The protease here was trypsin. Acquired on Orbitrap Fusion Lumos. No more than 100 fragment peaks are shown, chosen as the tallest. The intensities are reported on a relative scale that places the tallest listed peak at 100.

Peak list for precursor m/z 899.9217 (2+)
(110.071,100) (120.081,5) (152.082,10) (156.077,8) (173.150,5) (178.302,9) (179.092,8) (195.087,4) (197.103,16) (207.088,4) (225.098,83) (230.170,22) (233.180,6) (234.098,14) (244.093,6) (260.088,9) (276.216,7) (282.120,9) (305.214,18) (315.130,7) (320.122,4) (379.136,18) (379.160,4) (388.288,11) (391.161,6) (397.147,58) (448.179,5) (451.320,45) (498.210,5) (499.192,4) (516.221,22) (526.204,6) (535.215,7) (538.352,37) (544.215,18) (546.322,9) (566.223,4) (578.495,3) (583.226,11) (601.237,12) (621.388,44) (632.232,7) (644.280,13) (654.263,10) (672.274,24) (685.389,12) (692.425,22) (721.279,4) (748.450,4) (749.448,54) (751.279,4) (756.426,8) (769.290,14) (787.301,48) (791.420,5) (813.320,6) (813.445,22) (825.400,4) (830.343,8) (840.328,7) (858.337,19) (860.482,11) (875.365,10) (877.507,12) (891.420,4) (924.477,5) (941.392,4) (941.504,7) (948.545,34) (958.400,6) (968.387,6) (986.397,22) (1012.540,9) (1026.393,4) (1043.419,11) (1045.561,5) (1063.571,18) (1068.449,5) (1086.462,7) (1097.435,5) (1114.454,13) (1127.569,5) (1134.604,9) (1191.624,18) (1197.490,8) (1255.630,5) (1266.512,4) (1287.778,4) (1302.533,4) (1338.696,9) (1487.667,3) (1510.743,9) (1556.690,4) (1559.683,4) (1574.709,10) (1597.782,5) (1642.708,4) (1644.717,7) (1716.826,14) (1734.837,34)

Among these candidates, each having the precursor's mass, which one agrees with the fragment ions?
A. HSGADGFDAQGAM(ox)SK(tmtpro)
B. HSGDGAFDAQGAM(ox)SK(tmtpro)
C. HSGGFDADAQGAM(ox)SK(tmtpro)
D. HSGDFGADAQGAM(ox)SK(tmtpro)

Answer: D
Totals of matched b and y ions: 16 for A, 17 for B, 17 for C and 20 for D.

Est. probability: 0.99
Assigned peaks: 110.071 [imm. H], 225.098 [b2], 397.147 [b4], 749.448 [y5-CH4SO], 787.301 [b8], 451.320 [y1], 621.388 [y3-CH4SO], 538.352 [y2], 948.545 [y7-CH4SO], 672.274 [b7], 986.397 [b10], 516.221 [a5], 692.425 [y4-CH4SO], 813.445 [y5], 858.337 [b9], 1063.571 [y8-CH4SO], 305.214 [intact tag], 379.136 [b4-H2O], 1191.624 [y10-CH4SO], 544.215 [b5], 197.103 [a2], 769.290 [b8-H2O], 1114.454 [b12], 644.280 [a7], 877.507 [y6-CH4SO], 601.237 [b6], 685.389 [y3], 1043.419 [b11], 583.226 [b6-H2O], 654.263 [b7-H2O], 1338.696 [y11-CH4SO], 1012.540 [y7], 1134.604 [y9-CH4SO], 260.088 [internal-SGD], 1510.743 [y13-CH4SO], 282.120 [b3], 830.343 [a9], 1197.490 [b13-CH4SO], 756.426 [y4], 840.328 [b9-H2O], 315.130 [internal-DAQ], 941.504 [y6], 1086.462 [a12], 391.161 [internal-DFGA], 526.204 [b5-H2O], 958.400 [a10], 244.093 [internal-GAD], 968.387 [b10-H2O], 1597.782 [y14-CH4SO], 120.081 [imm. F], 1127.569 [y8], 1255.630 [y10], 1097.435 [b12-NH3], 924.477 [y6-NH3], 1026.393 [b11-NH3], 207.088 [b2-H2O], 320.122 [internal-GDF]